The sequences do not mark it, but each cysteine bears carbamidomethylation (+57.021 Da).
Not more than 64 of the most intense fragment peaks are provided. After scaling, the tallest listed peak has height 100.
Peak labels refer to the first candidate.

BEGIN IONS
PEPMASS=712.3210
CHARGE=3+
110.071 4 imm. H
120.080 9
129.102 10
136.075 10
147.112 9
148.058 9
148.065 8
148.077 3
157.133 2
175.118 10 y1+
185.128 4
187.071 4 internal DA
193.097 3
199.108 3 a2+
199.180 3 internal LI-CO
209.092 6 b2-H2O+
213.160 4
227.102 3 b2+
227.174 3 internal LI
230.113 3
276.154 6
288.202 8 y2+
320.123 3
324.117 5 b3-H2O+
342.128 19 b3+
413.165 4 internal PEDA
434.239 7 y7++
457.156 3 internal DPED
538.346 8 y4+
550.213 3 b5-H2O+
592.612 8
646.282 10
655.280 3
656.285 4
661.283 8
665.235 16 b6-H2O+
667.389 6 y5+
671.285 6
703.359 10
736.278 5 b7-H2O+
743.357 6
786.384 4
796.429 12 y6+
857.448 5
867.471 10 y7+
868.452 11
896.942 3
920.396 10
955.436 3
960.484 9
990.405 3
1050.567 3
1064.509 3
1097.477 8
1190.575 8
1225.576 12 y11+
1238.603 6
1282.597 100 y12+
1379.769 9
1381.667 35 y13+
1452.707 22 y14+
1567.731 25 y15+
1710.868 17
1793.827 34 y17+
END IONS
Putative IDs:
- EPDPEDAVGGS[Formyl]GEAEEHLIR | fair, 80%

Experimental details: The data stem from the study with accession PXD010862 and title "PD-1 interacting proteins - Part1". The sample was obtained from Mus musculus. Recorded for this sample: material: CD4+ effector T cells; extract: Strep-Tactin affinity purification of PD-1 complexes. Peptides were produced with trypsin as the protease. Measurements were performed with Orbitrap Fusion Lumos as the instrument. Charge deconvolution was applied to those fragments whose charge was readable.